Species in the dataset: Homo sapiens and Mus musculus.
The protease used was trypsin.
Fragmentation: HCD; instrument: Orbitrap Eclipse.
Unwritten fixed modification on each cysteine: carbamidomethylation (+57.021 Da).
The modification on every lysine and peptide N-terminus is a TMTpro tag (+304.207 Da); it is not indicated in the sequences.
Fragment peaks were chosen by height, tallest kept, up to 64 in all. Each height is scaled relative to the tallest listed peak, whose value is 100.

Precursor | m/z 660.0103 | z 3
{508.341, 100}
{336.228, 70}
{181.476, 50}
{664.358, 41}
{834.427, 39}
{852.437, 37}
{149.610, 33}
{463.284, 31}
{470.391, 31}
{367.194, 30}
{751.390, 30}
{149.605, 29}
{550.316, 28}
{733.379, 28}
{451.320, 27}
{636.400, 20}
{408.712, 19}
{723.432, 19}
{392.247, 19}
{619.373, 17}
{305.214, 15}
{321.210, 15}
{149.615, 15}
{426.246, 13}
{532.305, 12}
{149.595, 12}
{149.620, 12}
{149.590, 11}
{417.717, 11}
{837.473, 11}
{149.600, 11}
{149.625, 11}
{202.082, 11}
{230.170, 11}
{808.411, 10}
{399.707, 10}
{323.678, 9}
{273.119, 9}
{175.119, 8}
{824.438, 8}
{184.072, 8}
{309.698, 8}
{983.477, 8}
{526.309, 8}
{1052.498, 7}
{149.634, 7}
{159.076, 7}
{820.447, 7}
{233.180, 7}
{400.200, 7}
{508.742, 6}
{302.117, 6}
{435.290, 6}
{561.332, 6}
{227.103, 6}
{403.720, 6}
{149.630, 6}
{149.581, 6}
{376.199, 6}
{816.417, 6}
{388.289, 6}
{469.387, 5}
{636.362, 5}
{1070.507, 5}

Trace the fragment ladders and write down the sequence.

In neutral form, the 3+ precursor at m/z 660.0103 has a mass of 1977.009 Da.

Reading the y ions from the C-terminus, with water plus a proton (19.018) as the start:
y1 451.320: +432.302 = K(+304.21)
y2 508.341: +57.021 = G
y3 636.400: +128.059 = Q
y4 723.432: +87.032 = S
y5 837.473: +114.041 = N
Beyond the last y ion, up to the whole peptide (MH+): 1140.54 = unidentified residues

Starting from a proton (1.007), the b series reads from the N-terminus:
b1 392.247: +391.240 = S with the terminal +304.21
b2 463.284: +71.037 = A
b3 550.316: +87.032 = S
b4 664.358: +114.042 = N
b5 751.390: +87.032 = S
b6 852.437: +101.047 = T
b7 983.477: +131.040 = M
b8 1070.507: +87.030 = S

Given the precursor mass, the b ion at 1070.507 and the y ion at 837.473 break bonds that are 71.04 apart: A

So the match is SASNSTMSANSQGK, and its mass works out to 1977.008 Da.

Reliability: 99%
Peak assignments: internal-AS at 159.076, internal-SN-18 at 184.072, internal-SN at 202.082, internal-ASN at 273.119, cleaved tag at 305.214, b1 at 392.247, a2 at 435.290, y1 at 451.320, b2 at 463.284, y2 at 508.341, b3-18 at 532.305, b3 at 550.316, y3-17 at 619.373, a4 at 636.362, y3 at 636.400, b4 at 664.358, y4 at 723.432, b5-18 at 733.379, b5 at 751.390, y5-17 at 820.447, a6 at 824.438, b6-18 at 834.427, y5 at 837.473, b6 at 852.437, b7 at 983.477, b8-18 at 1052.498, b8 at 1070.507